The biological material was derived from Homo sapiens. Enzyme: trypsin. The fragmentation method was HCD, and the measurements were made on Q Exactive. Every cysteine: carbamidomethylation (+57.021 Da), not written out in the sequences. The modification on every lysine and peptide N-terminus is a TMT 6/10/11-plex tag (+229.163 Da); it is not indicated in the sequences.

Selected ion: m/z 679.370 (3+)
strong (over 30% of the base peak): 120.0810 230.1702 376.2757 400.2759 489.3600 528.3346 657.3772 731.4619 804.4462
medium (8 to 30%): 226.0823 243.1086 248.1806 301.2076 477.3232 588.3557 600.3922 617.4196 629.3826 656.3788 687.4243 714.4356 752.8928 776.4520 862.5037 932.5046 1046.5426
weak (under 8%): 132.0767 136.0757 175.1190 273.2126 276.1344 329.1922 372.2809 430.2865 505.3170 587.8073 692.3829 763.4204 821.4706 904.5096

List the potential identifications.
AVQEFQNQMNQLK (very strong)

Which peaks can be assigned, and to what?
imm. F 120.0810
intact tag 230.1702
int QN 243.1086
a1 273.2126
int FQ 276.1344
b1 301.2076
a2 372.2809
y1 376.2757
b2 400.2759
y2 489.3600
b3 528.3346
y3-NH3 600.3922
y3 617.4196
a4 629.3826
b4 657.3772
y4-NH3 714.4356
y4 731.4619
a5 776.4520
b5 804.4462
y5 862.5037
a6 904.5096
b6 932.5046
b7 1046.5426